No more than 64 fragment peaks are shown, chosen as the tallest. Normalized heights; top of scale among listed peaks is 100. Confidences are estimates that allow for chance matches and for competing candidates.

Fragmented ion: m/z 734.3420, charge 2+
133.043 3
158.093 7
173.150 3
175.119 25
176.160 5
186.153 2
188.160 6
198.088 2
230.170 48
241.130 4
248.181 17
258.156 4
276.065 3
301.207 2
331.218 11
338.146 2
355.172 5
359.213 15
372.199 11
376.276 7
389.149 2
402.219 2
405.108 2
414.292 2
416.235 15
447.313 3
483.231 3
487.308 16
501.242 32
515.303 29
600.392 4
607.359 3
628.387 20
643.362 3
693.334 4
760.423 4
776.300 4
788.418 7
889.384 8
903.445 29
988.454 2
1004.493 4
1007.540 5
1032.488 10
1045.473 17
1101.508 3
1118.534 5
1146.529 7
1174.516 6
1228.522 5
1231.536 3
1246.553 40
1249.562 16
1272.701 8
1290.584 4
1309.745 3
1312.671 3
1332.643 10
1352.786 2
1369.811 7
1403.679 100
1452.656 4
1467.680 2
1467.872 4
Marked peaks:
y1: 175.119
b1: 359.213
b2: 416.235
b3: 515.303
b4: 628.387
b5: 788.418
b6: 903.445
b7: 1032.488
b8: 1146.529
y1-NH3: 158.093
y2-CH4SO: 258.156
y3-CH4SO: 372.199
y4-CH4SO: 501.242
y6-CH4SO: 776.300
y7-CH4SO: 889.384
y8-CH4SO: 988.454
y9-CH4SO: 1045.473
a1: 331.218
a3: 487.308
a4: 600.392
a5: 760.423
a7: 1004.493
a8: 1118.534
prec: 1467.680
internal-LC[Carbamidomethyl]D: 389.149
internal-C[Carbamidomethyl]DE: 405.108
immonium C(cam): 133.043
intact tag: 230.170
ID: [TMT6plex]-EGVLC[Carbamidomethyl]DENM[Oxidation]R
Match probability: 99%
Modified residues: a TMT 6/10/11-plex tag on the N-terminus, carbamidomethylation on C5 and oxidation on M9 | Molecular formula: C55[13C]4H99N16[15N]O22S2 | Theoretical neutral mass: 1466.6697 Da | Precursor error: -0.1 ppm | Neutral mass: 1466.669 Da

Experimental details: Recorded for this sample: organism: Eulimnogammarus cyaneus; material: whole body; mixed conditions: heat shock (24.6 °C, 24 h), control 6 °C before and after exposition, pooled reference. Digestion enzyme: trypsin. Mass spectrometer used: Q Exactive. Fragment peaks have been charge-reduced to 1+ wherever their charge could be determined.